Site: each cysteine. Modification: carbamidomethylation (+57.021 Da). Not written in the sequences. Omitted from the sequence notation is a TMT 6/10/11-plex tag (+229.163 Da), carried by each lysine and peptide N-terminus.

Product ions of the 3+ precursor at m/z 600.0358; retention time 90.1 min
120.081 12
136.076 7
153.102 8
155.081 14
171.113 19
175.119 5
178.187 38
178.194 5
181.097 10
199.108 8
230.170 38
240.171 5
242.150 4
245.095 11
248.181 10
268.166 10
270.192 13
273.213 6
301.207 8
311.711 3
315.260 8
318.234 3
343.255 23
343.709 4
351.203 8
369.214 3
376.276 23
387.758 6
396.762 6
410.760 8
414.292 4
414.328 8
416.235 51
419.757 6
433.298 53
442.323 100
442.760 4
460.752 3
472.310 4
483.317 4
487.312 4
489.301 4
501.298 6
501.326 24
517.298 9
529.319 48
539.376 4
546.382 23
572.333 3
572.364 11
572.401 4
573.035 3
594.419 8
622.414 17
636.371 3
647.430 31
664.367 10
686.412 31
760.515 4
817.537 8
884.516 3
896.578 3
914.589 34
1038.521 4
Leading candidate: LVPM[+15.9949]PTPGLTLGK
ID confidence: 98%
Lower-ranked matches: n/a
Molecular formula: C77[13C]8H146N16[15N]2O21S | Intensity explained: 56% | Bond coverage: 11 of 12 | Species: Homo sapiens | Specificity: one end was not made by the enzyme
Fragment annotation: 155.081 is internal PG; 171.113 is internal GL; 181.097 is internal PT-H2O; 199.108 is internal PT; 230.170 is intact tag; 245.095 is internal PM[+15.9949]; 268.166 is internal PGL; 315.260 is a1; 343.255 is b1; 369.214 is internal TPGL; 376.276 is y1; 414.328 is a2; 433.298 is y2; 442.323 is b2; 539.376 is b3; 546.382 is y3; 622.414 is b4-CH4SO; 647.430 is y4; 686.412 is b4; 760.515 is y5; 817.537 is y6; 884.516 is b6; 896.578 is y7-H2O; 914.589 is y7

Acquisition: Species: Homo sapiens. Protein cleavage by trypsin. Acquisition: HCD on Q Exactive.